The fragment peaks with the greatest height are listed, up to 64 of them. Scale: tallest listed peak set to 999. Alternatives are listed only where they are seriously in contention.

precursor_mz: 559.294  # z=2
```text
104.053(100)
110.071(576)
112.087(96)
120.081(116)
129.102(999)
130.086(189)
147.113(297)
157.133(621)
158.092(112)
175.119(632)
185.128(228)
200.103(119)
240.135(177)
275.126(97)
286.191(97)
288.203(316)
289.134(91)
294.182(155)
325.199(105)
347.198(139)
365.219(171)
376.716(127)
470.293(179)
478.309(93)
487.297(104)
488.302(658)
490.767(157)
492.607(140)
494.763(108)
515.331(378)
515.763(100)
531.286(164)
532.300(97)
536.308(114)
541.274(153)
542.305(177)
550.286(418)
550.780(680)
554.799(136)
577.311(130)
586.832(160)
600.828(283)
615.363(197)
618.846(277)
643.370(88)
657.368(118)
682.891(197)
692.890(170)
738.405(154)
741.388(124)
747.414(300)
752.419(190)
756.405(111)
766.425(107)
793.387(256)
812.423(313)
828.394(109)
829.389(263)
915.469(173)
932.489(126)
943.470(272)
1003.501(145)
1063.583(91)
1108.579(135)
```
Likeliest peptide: PARSESLAMR (near certain, 99%)
Share of listed intensity explained: 27%
Cleavages seen: 5 of 9
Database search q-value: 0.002
Protein's organism: Akkermansia muciniphila
Specificity: one end was not made by the enzyme
What each peak is: 104.053 immonium M, 112.087 immonium R-NH3, 158.092 y1-NH3, 175.119 y1, 289.134 y2-NH3, 325.199 b3, 541.274 b5, 550.286 parent-H2O++, 550.780 parent-NH3++, 577.311 y5, 741.388 b7, 793.387 y7, 812.423 b8, 915.469 a9, 943.470 b9, 1003.501 y9-NH3

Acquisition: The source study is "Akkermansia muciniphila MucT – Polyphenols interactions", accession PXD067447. The sample is from Akkermansia muciniphila ATCC BAA-835. Cleaved with trypsin. The mass spectrometer used was Orbitrap Exploris 480, with HCD as the fragmentation method.